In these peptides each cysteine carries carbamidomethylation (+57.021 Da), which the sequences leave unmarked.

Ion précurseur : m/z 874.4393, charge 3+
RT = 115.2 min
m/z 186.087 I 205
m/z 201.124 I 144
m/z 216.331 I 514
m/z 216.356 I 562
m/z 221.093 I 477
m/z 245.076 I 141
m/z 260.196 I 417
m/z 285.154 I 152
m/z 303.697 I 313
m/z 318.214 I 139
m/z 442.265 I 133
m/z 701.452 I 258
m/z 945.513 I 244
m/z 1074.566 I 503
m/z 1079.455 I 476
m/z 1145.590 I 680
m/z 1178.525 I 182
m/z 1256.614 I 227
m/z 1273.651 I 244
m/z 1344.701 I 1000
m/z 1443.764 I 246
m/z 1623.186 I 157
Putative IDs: {"YGSKGQLTDEVVAQAEEDIKAELK": "90%"}
Theoretical neutral mass: 2620.3232 Da
Intensity explained: 64%
Protein match: Elongation factor Ts (tsf, Q8DS12)
Position in protein: 235-258
Order not shown by the fragments: Y1-G2, S3-V11, E17-D18, I19-E22, L23-K24
Ion assignments: 186.087 = internal-GQ, 221.093 = b2, 245.076 = internal-DE, 260.196 = y2, 442.265 = y4-H2O, 701.452 = y6, 945.513 = y8, 1074.566 = y9, 1145.590 = y10, 1256.614 = y11-NH3, 1273.651 = y11, 1344.701 = y12, 1443.764 = y13

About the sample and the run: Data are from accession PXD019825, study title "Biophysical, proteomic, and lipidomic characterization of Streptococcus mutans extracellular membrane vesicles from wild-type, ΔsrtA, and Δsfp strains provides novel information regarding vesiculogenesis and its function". Sample source (organism): Streptococcus mutans serotype C. Peptides were generated by digestion with trypsin. Spectra were acquired on Q Exactive HF.